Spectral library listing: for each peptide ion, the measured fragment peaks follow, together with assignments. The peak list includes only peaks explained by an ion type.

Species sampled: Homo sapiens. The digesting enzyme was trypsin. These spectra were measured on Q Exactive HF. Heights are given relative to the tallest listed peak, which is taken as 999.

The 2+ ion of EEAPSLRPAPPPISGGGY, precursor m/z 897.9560
<peaks>
136.076=193 = imm. Y
182.081=350 = y1
239.102=182 = y2
259.091=175 = b2
296.124=190 = y3
353.144=126 = y4
422.168=100 = y5-H2O
440.176=187 = y5
524.773=116 = b10^2
573.300=95 = b11^2
621.830=110 = b12^2
622.369=124 = int(PSLRPA)
650.314=130 = y7
747.367=485 = y8
783.396=108 = b7
844.419=999 = y9
923.493=326 = a9
933.476=360 = b9-H2O
951.492=863 = b9
1048.538=163 = b10
1327.730=160 = a13
1355.726=321 = b13
</peaks>
ID confidence: near certain